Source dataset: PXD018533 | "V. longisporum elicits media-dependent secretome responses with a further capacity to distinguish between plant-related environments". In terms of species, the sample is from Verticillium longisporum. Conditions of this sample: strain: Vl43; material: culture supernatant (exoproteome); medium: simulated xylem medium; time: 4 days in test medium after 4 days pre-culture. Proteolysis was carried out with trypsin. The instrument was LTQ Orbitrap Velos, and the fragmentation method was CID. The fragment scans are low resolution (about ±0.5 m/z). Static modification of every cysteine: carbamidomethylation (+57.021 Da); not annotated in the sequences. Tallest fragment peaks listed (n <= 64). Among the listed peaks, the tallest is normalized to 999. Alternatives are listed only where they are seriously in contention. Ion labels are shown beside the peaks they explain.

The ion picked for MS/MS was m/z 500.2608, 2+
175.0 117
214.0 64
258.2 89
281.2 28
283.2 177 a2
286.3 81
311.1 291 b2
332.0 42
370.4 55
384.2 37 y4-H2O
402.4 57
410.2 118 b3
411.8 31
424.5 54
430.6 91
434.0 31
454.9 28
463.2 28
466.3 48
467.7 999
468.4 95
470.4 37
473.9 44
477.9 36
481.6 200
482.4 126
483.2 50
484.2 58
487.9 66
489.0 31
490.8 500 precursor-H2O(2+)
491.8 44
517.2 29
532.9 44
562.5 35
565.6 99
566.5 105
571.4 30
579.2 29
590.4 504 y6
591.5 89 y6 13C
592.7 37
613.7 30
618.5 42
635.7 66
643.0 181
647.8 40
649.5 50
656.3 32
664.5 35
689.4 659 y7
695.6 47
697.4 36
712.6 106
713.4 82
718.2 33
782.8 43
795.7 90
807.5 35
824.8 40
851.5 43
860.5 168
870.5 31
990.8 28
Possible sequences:
- FYVSTPSAK - 95%
Modifications: none
Elemental formula: C47H70N10O14
Precursor error: -0.2 ppm
Matched intensity: 36%
Cleavages seen: 2 of 8
Precursor neutral mass: 998.507 Da
Order not fixed by the main ion series: F1-Y2, S4-K9